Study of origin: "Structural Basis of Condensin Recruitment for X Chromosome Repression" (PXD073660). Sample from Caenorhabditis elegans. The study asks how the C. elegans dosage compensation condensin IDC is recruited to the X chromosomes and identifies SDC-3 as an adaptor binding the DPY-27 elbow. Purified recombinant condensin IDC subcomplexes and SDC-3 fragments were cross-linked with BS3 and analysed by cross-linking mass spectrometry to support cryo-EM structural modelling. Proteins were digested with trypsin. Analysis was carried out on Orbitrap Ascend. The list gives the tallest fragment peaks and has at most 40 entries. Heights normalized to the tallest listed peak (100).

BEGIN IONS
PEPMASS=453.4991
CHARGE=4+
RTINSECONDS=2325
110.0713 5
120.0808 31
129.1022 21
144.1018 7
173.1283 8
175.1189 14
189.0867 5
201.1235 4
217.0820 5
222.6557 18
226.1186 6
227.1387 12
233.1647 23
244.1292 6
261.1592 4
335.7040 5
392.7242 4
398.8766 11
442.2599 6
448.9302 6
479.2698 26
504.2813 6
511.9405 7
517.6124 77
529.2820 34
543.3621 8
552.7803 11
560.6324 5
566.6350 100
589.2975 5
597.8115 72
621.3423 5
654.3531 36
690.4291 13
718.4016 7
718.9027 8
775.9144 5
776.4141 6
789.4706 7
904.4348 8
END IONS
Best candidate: LFDKIHC(pam)VNPEIRR [fairly confident]
Chemical formula: C80H131N25O21S; Bond coverage: 11 of 13; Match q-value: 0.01; Protein: Chromosome condensation protein dpy-27 (dpy-27, P48996); Organism: Caenorhabditis elegans; Precursor neutral mass: 1809.967 Da
Ion assignments: y(1) (175.1189) | y(3) 2+ (222.6557) | y(5) 2+ (335.7040) | y(6) 2+ (392.7242) | y(7) 2+ (442.2599) | y(8) 2+ (529.2820) | y(9) 2+ (597.8115) | y(9) 3+ (398.8766) | y(10) 2+ (654.3531) | y(11) 2+ (718.4016) | y(11) 3+ (479.2698) | y(12) 2+ (775.9144) | y(12) 3+ (517.6124) | y(13) 3+ (566.6350) | b(2) (261.1592) | b(4) (504.2813) | y(9)-NH3 2+ (589.2975) | b(4)-NH3 2+ (244.1292) | a(2) (233.1647) | imm(H) (110.0713) | imm(F) (120.0808) | y(11) 2+ isotope (718.9027) | y(12) 2+ isotope (776.4141)